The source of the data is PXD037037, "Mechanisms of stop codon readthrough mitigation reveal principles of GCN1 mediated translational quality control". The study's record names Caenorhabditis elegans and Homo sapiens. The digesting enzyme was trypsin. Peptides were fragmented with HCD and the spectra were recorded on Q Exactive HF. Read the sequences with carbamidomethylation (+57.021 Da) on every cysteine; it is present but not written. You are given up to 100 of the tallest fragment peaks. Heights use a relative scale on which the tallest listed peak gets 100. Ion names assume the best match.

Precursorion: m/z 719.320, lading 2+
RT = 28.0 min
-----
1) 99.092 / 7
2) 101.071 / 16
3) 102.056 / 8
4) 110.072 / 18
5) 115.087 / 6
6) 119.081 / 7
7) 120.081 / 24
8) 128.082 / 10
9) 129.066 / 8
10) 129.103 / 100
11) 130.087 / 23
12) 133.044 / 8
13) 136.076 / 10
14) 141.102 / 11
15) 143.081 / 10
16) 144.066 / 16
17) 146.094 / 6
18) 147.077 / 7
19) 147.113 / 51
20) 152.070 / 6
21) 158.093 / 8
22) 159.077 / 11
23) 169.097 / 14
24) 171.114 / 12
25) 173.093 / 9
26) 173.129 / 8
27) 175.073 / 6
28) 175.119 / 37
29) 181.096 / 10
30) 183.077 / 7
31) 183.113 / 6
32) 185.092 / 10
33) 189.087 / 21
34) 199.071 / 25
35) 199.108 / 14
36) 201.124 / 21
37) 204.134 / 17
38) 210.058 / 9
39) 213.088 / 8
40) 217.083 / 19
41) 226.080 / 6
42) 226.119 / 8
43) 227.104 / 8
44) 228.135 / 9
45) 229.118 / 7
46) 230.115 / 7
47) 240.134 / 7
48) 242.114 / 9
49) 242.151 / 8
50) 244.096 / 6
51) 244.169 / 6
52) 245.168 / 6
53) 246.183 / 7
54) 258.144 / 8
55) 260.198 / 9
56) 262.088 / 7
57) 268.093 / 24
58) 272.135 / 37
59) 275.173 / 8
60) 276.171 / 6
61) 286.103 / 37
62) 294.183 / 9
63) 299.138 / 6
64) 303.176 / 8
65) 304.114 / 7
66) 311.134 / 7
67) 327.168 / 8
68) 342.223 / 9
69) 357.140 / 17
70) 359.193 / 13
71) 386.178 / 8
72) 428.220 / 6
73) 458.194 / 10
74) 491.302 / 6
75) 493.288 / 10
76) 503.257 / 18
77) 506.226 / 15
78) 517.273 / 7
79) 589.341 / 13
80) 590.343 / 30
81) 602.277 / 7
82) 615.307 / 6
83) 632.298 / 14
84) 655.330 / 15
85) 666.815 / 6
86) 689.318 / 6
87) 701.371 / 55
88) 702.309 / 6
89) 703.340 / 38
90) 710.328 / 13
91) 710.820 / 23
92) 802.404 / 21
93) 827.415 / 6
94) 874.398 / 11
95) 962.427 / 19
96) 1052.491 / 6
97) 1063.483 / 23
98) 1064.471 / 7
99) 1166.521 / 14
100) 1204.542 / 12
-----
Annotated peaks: y1-H2O at 129.103, y1 at 147.113, y7 at 703.340, b3-H2O at 286.103, b2-H2O at 199.071, y10 at 1063.483, y1-NH3 at 130.087, a2 at 189.087, y8 at 802.404, y9 at 962.427, b2 at 217.083, y5 at 503.257, y2 at 204.134, b4-H2O at 357.140, y6 at 632.298, y12-NH3 at 1204.542, b5-H2O at 458.194, y3-NH3 at 258.144, imm(E) at 102.056, y3 at 275.173, imm(C(cam)) at 133.044, b3 at 304.114, y12-H2O^2 at 602.277
Top hit: DTSATCVAENNAGK
Match confidence: high
Mods: only the fixed ones
Chemical formula: C55H92N18O25S
Monoisotopic mass: 1436.6202 Da
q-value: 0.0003
Order not fixed by the main ion series: D1-T2